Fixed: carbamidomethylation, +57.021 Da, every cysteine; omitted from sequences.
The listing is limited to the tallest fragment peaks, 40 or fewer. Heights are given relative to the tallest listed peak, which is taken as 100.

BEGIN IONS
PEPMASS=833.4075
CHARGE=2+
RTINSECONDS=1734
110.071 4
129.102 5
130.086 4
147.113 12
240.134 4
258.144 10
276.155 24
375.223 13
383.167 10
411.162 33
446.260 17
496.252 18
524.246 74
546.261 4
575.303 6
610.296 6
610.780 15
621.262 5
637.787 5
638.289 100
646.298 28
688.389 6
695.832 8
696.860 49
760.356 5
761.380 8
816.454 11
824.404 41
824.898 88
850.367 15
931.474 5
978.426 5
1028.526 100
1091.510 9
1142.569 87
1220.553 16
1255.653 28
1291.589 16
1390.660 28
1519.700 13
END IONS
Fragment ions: {"110.071": "H immonium", "129.102": "y1-H2O", "130.086": "y1-NH3", "147.113": "y1", "258.144": "y2-H2O", "276.155": "y2", "375.223": "y3", "383.167": "a4", "411.162": "b4", "446.260": "y4", "496.252": "a5", "524.246": "b5", "546.261": "b10^2", "575.303": "y5", "610.296": "a6", "610.780": "b11^2", "621.262": "b6-NH3", "637.787": "b12-NH3^2", "638.289": "b6", "646.298": "b12^2", "688.389": "y6", "695.832": "b13^2", "696.860": "y12^2", "760.356": "b14^2", "761.380": "y13^2", "824.404": "parent-H2O^2", "824.898": "parent-NH3^2", "850.367": "b8", "931.474": "y8", "978.426": "b9", "1028.526": "y9", "1091.510": "b10", "1142.569": "y10", "1220.553": "b11", "1255.653": "y11", "1291.589": "b12", "1390.660": "b13", "1519.700": "b14"}
Candidate sequences:
  SGEHLNPDQLEAVEK (0.99)
Molecular formula: C70H112N20O27
Precursor error: -0.1 ppm
Share of listed intensity explained: 98%
Backbone bonds with an ion: 13 of 14
Order not shown by the fragments: S1-G2

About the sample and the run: Sample conditions: run type: standard. Tandem mass spectra were obtained by HCD. These are synthetic peptides, not a digest.